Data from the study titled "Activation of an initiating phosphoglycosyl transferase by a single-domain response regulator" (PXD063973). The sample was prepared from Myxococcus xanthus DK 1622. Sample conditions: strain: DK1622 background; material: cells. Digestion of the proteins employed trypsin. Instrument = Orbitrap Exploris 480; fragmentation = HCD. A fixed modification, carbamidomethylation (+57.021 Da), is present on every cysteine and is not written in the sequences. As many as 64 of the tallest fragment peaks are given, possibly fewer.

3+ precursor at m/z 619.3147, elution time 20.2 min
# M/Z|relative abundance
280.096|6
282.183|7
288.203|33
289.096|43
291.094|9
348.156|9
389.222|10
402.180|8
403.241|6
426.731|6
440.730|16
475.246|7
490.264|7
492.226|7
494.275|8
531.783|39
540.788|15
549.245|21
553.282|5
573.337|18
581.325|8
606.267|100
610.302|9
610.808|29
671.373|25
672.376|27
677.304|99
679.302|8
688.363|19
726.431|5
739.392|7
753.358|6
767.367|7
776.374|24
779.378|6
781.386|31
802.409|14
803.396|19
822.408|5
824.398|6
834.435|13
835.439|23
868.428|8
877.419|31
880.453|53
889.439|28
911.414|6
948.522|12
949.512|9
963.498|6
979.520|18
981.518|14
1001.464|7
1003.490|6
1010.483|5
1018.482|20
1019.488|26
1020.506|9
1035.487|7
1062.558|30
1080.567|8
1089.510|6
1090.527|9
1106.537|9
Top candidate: ISGHVTGEVVTVAGGMEGR - 99%
Mods: none
Formula: C77H130N24O27S
Matched intensity: 46%
Bond coverage: 9 of 18
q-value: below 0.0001
From protein: NAD dependent epimerase/dehydratase family protein (MXAN_4370, Q1D480)
Protein positions: 235-253
Observed mass: 1854.922 Da
Residues whose order the peaks leave open: I1-V5, T6-E8, M16-R19
Marked peaks:
- 606.267: y6
- 677.304: y7
- 880.453: b9
- 531.783: b11-H2O²⁺
- 781.386: b8
- 877.419: y9
- 1062.558: b11-H2O
- 776.374: y8
- 549.245: y5
- 979.520: b10
- 440.730: b9²⁺
- 540.788: b11²⁺
- 494.275: b5
- 1080.567: b11
- 490.264: b10²⁺
- 492.226: y4
Probable co-eluting peptide: CGALYPENLAK/2 at m/z 618.31, with b3 289.096, b4 402.180, y6 671.373, y7 834.435, b10 1089.510